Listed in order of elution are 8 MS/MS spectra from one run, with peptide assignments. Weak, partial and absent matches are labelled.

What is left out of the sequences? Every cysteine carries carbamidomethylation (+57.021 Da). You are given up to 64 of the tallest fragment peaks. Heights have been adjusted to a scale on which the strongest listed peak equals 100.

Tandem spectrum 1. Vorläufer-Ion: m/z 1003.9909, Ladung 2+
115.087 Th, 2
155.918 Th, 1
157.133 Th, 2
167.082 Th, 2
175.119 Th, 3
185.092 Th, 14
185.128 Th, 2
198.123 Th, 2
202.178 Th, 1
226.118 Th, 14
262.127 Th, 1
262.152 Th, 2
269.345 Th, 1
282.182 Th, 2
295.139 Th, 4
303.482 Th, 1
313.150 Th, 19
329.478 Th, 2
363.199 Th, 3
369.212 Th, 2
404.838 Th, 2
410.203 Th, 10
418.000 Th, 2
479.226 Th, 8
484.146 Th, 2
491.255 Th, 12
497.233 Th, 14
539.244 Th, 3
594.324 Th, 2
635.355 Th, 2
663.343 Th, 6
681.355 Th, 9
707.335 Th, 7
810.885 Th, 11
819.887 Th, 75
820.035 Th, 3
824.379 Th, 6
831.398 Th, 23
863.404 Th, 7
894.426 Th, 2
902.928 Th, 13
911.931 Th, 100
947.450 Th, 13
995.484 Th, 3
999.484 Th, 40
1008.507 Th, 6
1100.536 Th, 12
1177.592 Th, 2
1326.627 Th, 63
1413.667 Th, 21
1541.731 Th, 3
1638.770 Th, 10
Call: LAPSPQSPETPAPQN(deam)QTSR
Confidence: 80%
Runners-up: LAPSPQSPETPAPQ(deam)NQTSR (15%)
The fragments leave the site open.
Explained peaks (first sequence):
115.087 Th, 2 ?
155.918 Th, 1 ?
157.133 Th, 2 a2
167.082 Th, 2 int. PS-18
175.119 Th, 3 y1
185.092 Th, 14 int. PS
185.128 Th, 2 b2
198.123 Th, 2 int. PQ-28
202.178 Th, 1 ?
226.118 Th, 14 int. PQ
262.127 Th, 1 ?
262.152 Th, 2 y2
269.345 Th, 1 ?
282.182 Th, 2 b3
295.139 Th, 4 int. SPQ-18
303.482 Th, 1 ?
313.150 Th, 19 int. SPQ
329.478 Th, 2 ?
363.199 Th, 3 y3
369.212 Th, 2 b4
404.838 Th, 2 ?
410.203 Th, 10 int. PSPQ
418.000 Th, 2 ?
479.226 Th, 8 ?
484.146 Th, 2 ?
491.255 Th, 12 y4
497.233 Th, 14 int. PSPQS
539.244 Th, 3 int. PQSPE
594.324 Th, 2 b6
635.355 Th, 2 ?
663.343 Th, 6 b7-18
681.355 Th, 9 b7
707.335 Th, 7 y13(2+)
810.885 Th, 11 y15-18(2+)
819.887 Th, 75 y15(2+)
820.035 Th, 3 ?
824.379 Th, 6 ?
831.398 Th, 23 y7
863.404 Th, 7 y16(2+)
894.426 Th, 2 ?
902.928 Th, 13 y17-18(2+)
911.931 Th, 100 y17(2+)
947.450 Th, 13 y18(2+)
995.484 Th, 3 precursor-17(2+)
999.484 Th, 40 y9
1008.507 Th, 6 b10
1100.536 Th, 12 y10
1177.592 Th, 2 ?
1326.627 Th, 63 y12
1413.667 Th, 21 y13
1541.731 Th, 3 y14
1638.770 Th, 10 y15

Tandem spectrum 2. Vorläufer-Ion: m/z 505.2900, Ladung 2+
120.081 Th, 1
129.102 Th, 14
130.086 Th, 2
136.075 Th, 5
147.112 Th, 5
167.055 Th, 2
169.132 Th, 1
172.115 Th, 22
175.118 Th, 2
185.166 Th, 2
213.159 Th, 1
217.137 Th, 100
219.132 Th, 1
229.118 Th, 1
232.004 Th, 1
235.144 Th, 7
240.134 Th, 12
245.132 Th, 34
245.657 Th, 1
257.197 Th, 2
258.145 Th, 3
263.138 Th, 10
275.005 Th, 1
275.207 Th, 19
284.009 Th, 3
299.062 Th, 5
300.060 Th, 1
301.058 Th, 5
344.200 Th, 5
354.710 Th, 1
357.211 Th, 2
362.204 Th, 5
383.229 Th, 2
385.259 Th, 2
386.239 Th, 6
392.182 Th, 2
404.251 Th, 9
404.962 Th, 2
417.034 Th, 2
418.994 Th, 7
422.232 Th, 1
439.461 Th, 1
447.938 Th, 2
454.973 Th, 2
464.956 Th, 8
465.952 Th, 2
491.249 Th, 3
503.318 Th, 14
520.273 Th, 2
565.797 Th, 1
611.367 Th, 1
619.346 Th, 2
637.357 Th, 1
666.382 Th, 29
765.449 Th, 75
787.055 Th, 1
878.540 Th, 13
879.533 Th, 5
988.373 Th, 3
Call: MIVYVEKK
Confidence: 99%
Runners-up: none close
Explained peaks:
120.081 Th, 1 ?
129.102 Th, 14 y1-18
130.086 Th, 2 y1-17
136.075 Th, 5 Imm-Y
147.112 Th, 5 y1
167.055 Th, 2 ?
169.132 Th, 1 ?
172.115 Th, 22 ?
175.118 Th, 2 ?
185.166 Th, 2 int. IV-28
213.159 Th, 1 int. IV
217.137 Th, 100 a2
219.132 Th, 1 ?
229.118 Th, 1 int. VE
232.004 Th, 1 ?
235.144 Th, 7 int. VY-28
240.134 Th, 12 int. EK-18
245.132 Th, 34 b2
245.657 Th, 1 ?
257.197 Th, 2 y2-18
258.145 Th, 3 int. EK
263.138 Th, 10 int. VY
275.005 Th, 1 ?
275.207 Th, 19 y2
284.009 Th, 3 ?
299.062 Th, 5 ?
300.060 Th, 1 ?
301.058 Th, 5 ?
344.200 Th, 5 b3
354.710 Th, 1 ?
357.211 Th, 2 int. VEK
362.204 Th, 5 ?
383.229 Th, 2 y6(2+)
385.259 Th, 2 ?
386.239 Th, 6 y3-18
392.182 Th, 2 int. YVE
404.251 Th, 9 y3
404.962 Th, 2 ?
417.034 Th, 2 ?
418.994 Th, 7 ?
422.232 Th, 1 ?
439.461 Th, 1 ?
447.938 Th, 2 ?
454.973 Th, 2 ?
464.956 Th, 8 ?
465.952 Th, 2 ?
491.249 Th, 3 int. VYVE
503.318 Th, 14 y4
520.273 Th, 2 int. YVEK
565.797 Th, 1 ?
611.367 Th, 1 ?
619.346 Th, 2 ?
637.357 Th, 1 ?
666.382 Th, 29 y5
765.449 Th, 75 y6
787.055 Th, 1 ?
878.540 Th, 13 y7
879.533 Th, 5 ?
988.373 Th, 3 ?

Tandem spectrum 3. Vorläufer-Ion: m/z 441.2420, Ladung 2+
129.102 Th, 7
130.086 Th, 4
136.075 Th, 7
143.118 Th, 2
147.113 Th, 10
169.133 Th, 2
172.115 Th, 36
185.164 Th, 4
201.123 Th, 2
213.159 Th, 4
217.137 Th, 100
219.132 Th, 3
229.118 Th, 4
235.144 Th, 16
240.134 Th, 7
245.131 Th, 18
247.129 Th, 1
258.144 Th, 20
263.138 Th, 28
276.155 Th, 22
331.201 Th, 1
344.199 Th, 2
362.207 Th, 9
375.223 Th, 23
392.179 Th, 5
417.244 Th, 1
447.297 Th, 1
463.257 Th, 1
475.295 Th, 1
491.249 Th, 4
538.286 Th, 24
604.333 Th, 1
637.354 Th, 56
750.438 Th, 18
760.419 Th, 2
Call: MIVYVEK
Confidence: 99%
Runners-up: none close
Explained peaks:
129.102 Th, 7 y1-18
130.086 Th, 4 y1-17
136.075 Th, 7 Imm-Y
143.118 Th, 2 ?
147.113 Th, 10 y1
169.133 Th, 2 ?
172.115 Th, 36 ?
185.164 Th, 4 int. IV-28
201.123 Th, 2 int. VE-28
213.159 Th, 4 int. IV
217.137 Th, 100 a2
219.132 Th, 3 ?
229.118 Th, 4 int. VE
235.144 Th, 16 int. VY-28
240.134 Th, 7 ?
245.131 Th, 18 b2
247.129 Th, 1 ?
258.144 Th, 20 y2-18
263.138 Th, 28 int. VY
276.155 Th, 22 y2
331.201 Th, 1 ?
344.199 Th, 2 b3
362.207 Th, 9 int. VYV
375.223 Th, 23 y3
392.179 Th, 5 int. YVE
417.244 Th, 1 ?
447.297 Th, 1 ?
463.257 Th, 1 ?
475.295 Th, 1 ?
491.249 Th, 4 int. VYVE
538.286 Th, 24 y4
604.333 Th, 1 ?
637.354 Th, 56 y5
750.438 Th, 18 y6
760.419 Th, 2 ?

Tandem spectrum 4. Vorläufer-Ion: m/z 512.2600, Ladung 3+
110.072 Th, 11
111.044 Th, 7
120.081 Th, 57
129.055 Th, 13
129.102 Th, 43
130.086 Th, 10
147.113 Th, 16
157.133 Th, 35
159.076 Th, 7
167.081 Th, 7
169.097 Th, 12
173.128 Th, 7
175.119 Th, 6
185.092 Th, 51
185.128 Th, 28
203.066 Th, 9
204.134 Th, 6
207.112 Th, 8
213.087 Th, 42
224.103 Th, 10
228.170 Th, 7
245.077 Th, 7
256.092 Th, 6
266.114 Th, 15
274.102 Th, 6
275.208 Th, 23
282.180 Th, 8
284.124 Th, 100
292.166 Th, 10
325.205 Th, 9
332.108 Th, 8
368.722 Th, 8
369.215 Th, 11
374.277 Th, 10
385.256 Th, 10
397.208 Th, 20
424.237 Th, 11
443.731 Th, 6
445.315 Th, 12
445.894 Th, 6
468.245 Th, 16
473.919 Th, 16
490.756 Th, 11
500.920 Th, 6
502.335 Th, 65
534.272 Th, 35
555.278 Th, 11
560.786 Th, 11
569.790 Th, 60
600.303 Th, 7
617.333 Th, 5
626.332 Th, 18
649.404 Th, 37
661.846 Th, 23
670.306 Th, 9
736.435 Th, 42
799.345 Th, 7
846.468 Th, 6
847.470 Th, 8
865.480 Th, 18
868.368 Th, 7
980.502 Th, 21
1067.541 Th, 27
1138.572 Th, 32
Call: DPAIASDESFGAVKK
Confidence: 99%
Runners-up: none close
Explained peaks:
110.072 Th, 11 ?
111.044 Th, 7 ?
120.081 Th, 57 Imm-F
129.055 Th, 13 ?
129.102 Th, 43 y1-18
130.086 Th, 10 y1-17
147.113 Th, 16 y1
157.133 Th, 35 int. AI-28
159.076 Th, 7 int. AS
167.081 Th, 7 ?
169.097 Th, 12 int. PA
173.128 Th, 7 ?
175.119 Th, 6 ?
185.092 Th, 51 a2
185.128 Th, 28 int. AI
203.066 Th, 9 int. SD
204.134 Th, 6 ?
207.112 Th, 8 ?
213.087 Th, 42 b2
224.103 Th, 10 ?
228.170 Th, 7 int. VK
245.077 Th, 7 int. DE
256.092 Th, 6 int. ASD-18
266.114 Th, 15 b3-18
274.102 Th, 6 int. ASD
275.208 Th, 23 y2
282.180 Th, 8 int. PAI
284.124 Th, 100 b3
292.166 Th, 10 ?
325.205 Th, 9 y6(2+)
332.108 Th, 8 int. SDE
368.722 Th, 8 y7(2+)
369.215 Th, 11 a4
374.277 Th, 10 y3
385.256 Th, 10 ?
397.208 Th, 20 b4
424.237 Th, 11 y8-18(2+)
443.731 Th, 6 ?
445.315 Th, 12 y4
445.894 Th, 6 ?
468.245 Th, 16 b5
473.919 Th, 16 y14(3+)
490.756 Th, 11 y9(2+)
500.920 Th, 6 ?
502.335 Th, 65 y5
534.272 Th, 35 y10(2+)
555.278 Th, 11 b6
560.786 Th, 11 y11-18(2+)
569.790 Th, 60 y11(2+)
600.303 Th, 7 ?
617.333 Th, 5 y12-18(2+)
626.332 Th, 18 y12(2+)
649.404 Th, 37 y6
661.846 Th, 23 y13(2+)
670.306 Th, 9 b7
736.435 Th, 42 y7
799.345 Th, 7 b8
846.468 Th, 6 ?
847.470 Th, 8 y8-18
865.480 Th, 18 y8
868.368 Th, 7 b9-18
980.502 Th, 21 y9
1067.541 Th, 27 y10
1138.572 Th, 32 y11

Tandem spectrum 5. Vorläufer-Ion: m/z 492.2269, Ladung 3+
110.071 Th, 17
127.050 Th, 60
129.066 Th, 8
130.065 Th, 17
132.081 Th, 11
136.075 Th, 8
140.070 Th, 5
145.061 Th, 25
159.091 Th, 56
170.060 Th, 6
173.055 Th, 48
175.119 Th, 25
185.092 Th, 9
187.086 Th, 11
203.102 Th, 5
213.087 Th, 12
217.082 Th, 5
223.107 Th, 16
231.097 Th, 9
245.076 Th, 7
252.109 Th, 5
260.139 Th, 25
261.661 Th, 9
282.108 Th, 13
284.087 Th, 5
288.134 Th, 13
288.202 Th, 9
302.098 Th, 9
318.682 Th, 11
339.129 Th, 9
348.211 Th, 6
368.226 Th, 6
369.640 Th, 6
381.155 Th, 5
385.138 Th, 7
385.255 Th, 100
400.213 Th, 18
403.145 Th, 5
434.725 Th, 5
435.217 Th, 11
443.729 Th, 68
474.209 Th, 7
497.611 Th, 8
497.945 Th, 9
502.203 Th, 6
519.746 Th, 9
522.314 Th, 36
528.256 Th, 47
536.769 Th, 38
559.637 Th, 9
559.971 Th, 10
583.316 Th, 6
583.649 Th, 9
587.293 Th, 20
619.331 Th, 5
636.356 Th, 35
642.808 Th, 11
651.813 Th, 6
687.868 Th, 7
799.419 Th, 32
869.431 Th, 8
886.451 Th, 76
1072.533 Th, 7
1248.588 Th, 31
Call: GDETWSYNHPIR
Confidence: 99%
Runners-up: none close
Explained peaks:
110.071 Th, 17 Imm-H
127.050 Th, 60 ?
129.066 Th, 8 ?
130.065 Th, 17 ?
132.081 Th, 11 ?
136.075 Th, 8 Imm-Y
140.070 Th, 5 ?
145.061 Th, 25 a2
159.091 Th, 56 Imm-W
170.060 Th, 6 ?
173.055 Th, 48 b2
175.119 Th, 25 y1
185.092 Th, 9 ?
187.086 Th, 11 ?
203.102 Th, 5 int. ET-28
213.087 Th, 12 int. ET-18
217.082 Th, 5 int. DE-28
223.107 Th, 16 ?
231.097 Th, 9 int. ET
245.076 Th, 7 int. DE
252.109 Th, 5 int. NH
260.139 Th, 25 int. TW-28
261.661 Th, 9 y4(2+)
282.108 Th, 13 ?
284.087 Th, 5 b3-18
288.134 Th, 13 int. TW
288.202 Th, 9 y2
302.098 Th, 9 b3
318.682 Th, 11 y5(2+)
339.129 Th, 9 ?
348.211 Th, 6 ?
368.226 Th, 6 y3-17
369.640 Th, 6 ?
381.155 Th, 5 ?
385.138 Th, 7 b4-18
385.255 Th, 100 y3
400.213 Th, 18 y6(2+)
403.145 Th, 5 b4
434.725 Th, 5 y7-18(2+)
435.217 Th, 11 y7-17(2+)
443.729 Th, 68 y7(2+)
474.209 Th, 7 ?
497.611 Th, 8 ?
497.945 Th, 9 ?
502.203 Th, 6 int. SYNH
519.746 Th, 9 ?
522.314 Th, 36 y4
528.256 Th, 47 y8-17(2+)
536.769 Th, 38 y8(2+)
559.637 Th, 9 ?
559.971 Th, 10 ?
583.316 Th, 6 ?
583.649 Th, 9 ?
587.293 Th, 20 y9(2+)
619.331 Th, 5 y5-17
636.356 Th, 35 y5
642.808 Th, 11 y10-18(2+)
651.813 Th, 6 y10(2+)
687.868 Th, 7 ?
799.419 Th, 32 y6
869.431 Th, 8 y7-17
886.451 Th, 76 y7
1072.533 Th, 7 y8
1248.588 Th, 31 ?

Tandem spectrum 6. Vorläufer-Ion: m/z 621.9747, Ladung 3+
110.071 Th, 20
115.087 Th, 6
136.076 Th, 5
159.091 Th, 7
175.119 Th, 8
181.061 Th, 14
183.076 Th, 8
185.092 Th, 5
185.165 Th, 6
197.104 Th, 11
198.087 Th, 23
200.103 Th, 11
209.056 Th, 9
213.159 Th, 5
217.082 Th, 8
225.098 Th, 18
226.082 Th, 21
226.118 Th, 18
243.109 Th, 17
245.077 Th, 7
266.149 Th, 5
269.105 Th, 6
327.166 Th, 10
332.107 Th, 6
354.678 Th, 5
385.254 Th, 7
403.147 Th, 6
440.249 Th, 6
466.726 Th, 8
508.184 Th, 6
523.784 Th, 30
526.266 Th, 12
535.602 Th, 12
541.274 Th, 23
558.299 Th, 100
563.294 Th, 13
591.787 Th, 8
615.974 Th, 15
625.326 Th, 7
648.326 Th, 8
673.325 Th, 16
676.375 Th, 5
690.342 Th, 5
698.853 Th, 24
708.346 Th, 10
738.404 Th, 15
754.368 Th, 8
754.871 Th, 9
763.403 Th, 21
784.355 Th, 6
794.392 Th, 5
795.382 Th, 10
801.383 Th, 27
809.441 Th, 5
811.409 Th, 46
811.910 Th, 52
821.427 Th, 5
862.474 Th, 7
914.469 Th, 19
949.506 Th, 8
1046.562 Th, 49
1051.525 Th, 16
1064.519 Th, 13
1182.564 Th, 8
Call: QNPQTIMHIQDPASQR
Confidence: 99%
Runners-up: none close
Explained peaks:
110.071 Th, 20 Imm-H
115.087 Th, 6 ?
136.076 Th, 5 ?
159.091 Th, 7 ?
175.119 Th, 8 y1
181.061 Th, 14 ?
183.076 Th, 8 ?
185.092 Th, 5 ?
185.165 Th, 6 ?
197.104 Th, 11 ?
198.087 Th, 23 ?
200.103 Th, 11 ?
209.056 Th, 9 ?
213.159 Th, 5 ?
217.082 Th, 8 ?
225.098 Th, 18 b2-18
226.082 Th, 21 b2-17
226.118 Th, 18 int. PQ
243.109 Th, 17 b2
245.077 Th, 7 ?
266.149 Th, 5 ?
269.105 Th, 6 int. MH
327.166 Th, 10 int. PQT
332.107 Th, 6 ?
354.678 Th, 5 ?
385.254 Th, 7 ?
403.147 Th, 6 ?
440.249 Th, 6 int. PQTI
466.726 Th, 8 b8-18(2+)
508.184 Th, 6 ?
523.784 Th, 30 ?
526.266 Th, 12 y9(2+)
535.602 Th, 12 ?
541.274 Th, 23 y5-17
558.299 Th, 100 y5
563.294 Th, 13 ?
591.787 Th, 8 y10(2+)
615.974 Th, 15 precursor-18(3+)
625.326 Th, 7 ?
648.326 Th, 8 y11(2+)
673.325 Th, 16 y6
676.375 Th, 5 ?
690.342 Th, 5 y12-17(2+)
698.853 Th, 24 y12(2+)
708.346 Th, 10 int. PQTIMH
738.404 Th, 15 ?
754.368 Th, 8 y13-17(2+)
754.871 Th, 9 y13-17(2+) 13C
763.403 Th, 21 ?
784.355 Th, 6 y7-17
794.392 Th, 5 ?
795.382 Th, 10 b7-18
801.383 Th, 27 y7
809.441 Th, 5 ?
811.409 Th, 46 y14(2+)
811.910 Th, 52 y14(2+) 13C
821.427 Th, 5 ?
862.474 Th, 7 ?
914.469 Th, 19 y8
949.506 Th, 8 ?
1046.562 Th, 49 ?
1051.525 Th, 16 y9
1064.519 Th, 13 ?
1182.564 Th, 8 y10

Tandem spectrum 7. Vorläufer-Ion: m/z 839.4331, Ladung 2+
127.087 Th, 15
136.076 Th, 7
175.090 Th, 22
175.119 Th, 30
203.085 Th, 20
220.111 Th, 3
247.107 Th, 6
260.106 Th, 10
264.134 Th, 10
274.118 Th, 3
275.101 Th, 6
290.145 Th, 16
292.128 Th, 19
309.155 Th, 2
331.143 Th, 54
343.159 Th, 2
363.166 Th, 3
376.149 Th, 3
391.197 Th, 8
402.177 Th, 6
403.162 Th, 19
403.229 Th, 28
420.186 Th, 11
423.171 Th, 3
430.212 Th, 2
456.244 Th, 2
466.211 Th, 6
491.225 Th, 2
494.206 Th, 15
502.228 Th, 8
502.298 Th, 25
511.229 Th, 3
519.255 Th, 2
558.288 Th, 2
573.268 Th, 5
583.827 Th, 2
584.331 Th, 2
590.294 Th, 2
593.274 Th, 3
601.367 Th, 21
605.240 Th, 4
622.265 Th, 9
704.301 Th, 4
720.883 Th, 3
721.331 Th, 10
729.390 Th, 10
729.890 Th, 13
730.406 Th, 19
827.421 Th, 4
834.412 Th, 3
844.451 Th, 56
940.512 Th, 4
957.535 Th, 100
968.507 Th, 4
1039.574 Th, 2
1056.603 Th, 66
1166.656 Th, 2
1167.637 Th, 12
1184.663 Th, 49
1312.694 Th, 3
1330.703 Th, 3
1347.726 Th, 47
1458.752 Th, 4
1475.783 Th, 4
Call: AMQYQVLNEVVIDR
Confidence: 99%
Runners-up: none close
Explained peaks:
127.087 Th, 15 ?
136.076 Th, 7 Imm-Y
175.090 Th, 22 a2
175.119 Th, 30 y1
203.085 Th, 20 b2
220.111 Th, 3 ?
247.107 Th, 6 ?
260.106 Th, 10 int. MQ
264.134 Th, 10 int. QY-28
274.118 Th, 3 ?
275.101 Th, 6 ?
290.145 Th, 16 y2
292.128 Th, 19 int. QY
309.155 Th, 2 ?
331.143 Th, 54 b3
343.159 Th, 2 int. NEV
363.166 Th, 3 ?
376.149 Th, 3 ?
391.197 Th, 8 int. YQV
402.177 Th, 6 ?
403.162 Th, 19 ?
403.229 Th, 28 y3
420.186 Th, 11 int. QYQ
423.171 Th, 3 int. MQY
430.212 Th, 2 ?
456.244 Th, 2 int. VLNE
466.211 Th, 6 a4
491.225 Th, 2 ?
494.206 Th, 15 b4
502.228 Th, 8 ?
502.298 Th, 25 y4
511.229 Th, 3 ?
519.255 Th, 2 int. QYQV
558.288 Th, 2 ?
573.268 Th, 5 ?
583.827 Th, 2 y10-18(2+)
584.331 Th, 2 y10-18(2+) 13C
590.294 Th, 2 ?
593.274 Th, 3 ?
601.367 Th, 21 y5
605.240 Th, 4 b5-17
622.265 Th, 9 b5
704.301 Th, 4 b6-17
720.883 Th, 3 ?
721.331 Th, 10 b6
729.390 Th, 10 y12-18(2+)
729.890 Th, 13 y12-18(2+) 13C
730.406 Th, 19 y6
827.421 Th, 4 y7-17
834.412 Th, 3 b7
844.451 Th, 56 y7
940.512 Th, 4 y8-17
957.535 Th, 100 y8
968.507 Th, 4 ?
1039.574 Th, 2 y9-17
1056.603 Th, 66 y9
1166.656 Th, 2 y10-18
1167.637 Th, 12 y10-17
1184.663 Th, 49 y10
1312.694 Th, 3 ?
1330.703 Th, 3 y11-17
1347.726 Th, 47 y11
1458.752 Th, 4 y12-17
1475.783 Th, 4 y12

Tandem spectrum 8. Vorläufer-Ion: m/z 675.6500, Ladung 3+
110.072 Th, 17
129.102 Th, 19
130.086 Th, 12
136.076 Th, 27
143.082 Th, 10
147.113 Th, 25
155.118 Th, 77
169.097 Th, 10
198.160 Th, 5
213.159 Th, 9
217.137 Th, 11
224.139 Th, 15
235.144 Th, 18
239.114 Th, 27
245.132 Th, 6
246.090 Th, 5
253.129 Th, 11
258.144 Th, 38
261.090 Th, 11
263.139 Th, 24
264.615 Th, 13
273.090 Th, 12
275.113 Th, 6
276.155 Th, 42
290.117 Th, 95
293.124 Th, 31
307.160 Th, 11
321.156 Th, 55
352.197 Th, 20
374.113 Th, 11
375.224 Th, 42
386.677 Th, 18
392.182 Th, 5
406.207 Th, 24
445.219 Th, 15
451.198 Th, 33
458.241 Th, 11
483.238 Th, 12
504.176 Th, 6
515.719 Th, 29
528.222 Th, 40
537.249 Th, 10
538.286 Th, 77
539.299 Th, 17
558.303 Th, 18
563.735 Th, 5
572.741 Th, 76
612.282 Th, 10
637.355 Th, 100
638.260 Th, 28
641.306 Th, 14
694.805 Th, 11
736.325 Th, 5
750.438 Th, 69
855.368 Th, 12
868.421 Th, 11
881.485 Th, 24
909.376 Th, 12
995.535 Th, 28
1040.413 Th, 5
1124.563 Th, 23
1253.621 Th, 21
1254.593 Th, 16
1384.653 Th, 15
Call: LCTH(ox)LMEENMIVYVEK
Confidence: 90%
Runners-up: LCTHLM(ox)EENMIVYVEK (5%)
The fragments leave the site open.
Explained peaks (first sequence):
110.072 Th, 17 Imm-H
129.102 Th, 19 y1-18
130.086 Th, 12 y1-17
136.076 Th, 27 Imm-Y
143.082 Th, 10 ?
147.113 Th, 25 y1
155.118 Th, 77 ?
169.097 Th, 10 ?
198.160 Th, 5 ?
213.159 Th, 9 int. IV
217.137 Th, 11 int. LM-28
224.139 Th, 15 ?
235.144 Th, 18 int. VY-28
239.114 Th, 27 ?
245.132 Th, 6 int. LM
246.090 Th, 5 int. NM
253.129 Th, 11 ?
258.144 Th, 38 y2-18
261.090 Th, 11 int. ME
263.139 Th, 24 int. VY
264.615 Th, 13 b4(2+)
273.090 Th, 12 ?
275.113 Th, 6 ?
276.155 Th, 42 y2
290.117 Th, 95 ?
293.124 Th, 31 ?
307.160 Th, 11 ?
321.156 Th, 55 b5(2+)
352.197 Th, 20 ?
374.113 Th, 11 ?
375.224 Th, 42 y3
386.677 Th, 18 b6(2+)
392.182 Th, 5 int. YVE
406.207 Th, 24 ?
445.219 Th, 15 ?
451.198 Th, 33 b7(2+)
458.241 Th, 11 int. NMIV
483.238 Th, 12 ?
504.176 Th, 6 int. MEEN
515.719 Th, 29 b8(2+)
528.222 Th, 40 b4
537.249 Th, 10 ?
538.286 Th, 77 y4
539.299 Th, 17 ?
558.303 Th, 18 ?
563.735 Th, 5 b9-18(2+)
572.741 Th, 76 b9(2+)
612.282 Th, 10 ?
637.355 Th, 100 y5
638.260 Th, 28 b10(2+)
641.306 Th, 14 b5
694.805 Th, 11 b11(2+)
736.325 Th, 5 ?
750.438 Th, 69 y6
855.368 Th, 12 ?
868.421 Th, 11 ?
881.485 Th, 24 y7
909.376 Th, 12 ?
995.535 Th, 28 ?
1040.413 Th, 5 ?
1124.563 Th, 23 y9
1253.621 Th, 21 ?
1254.593 Th, 16 ?
1384.653 Th, 15 y11

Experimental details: Species: Homo sapiens. Method used for fragmentation: HCD.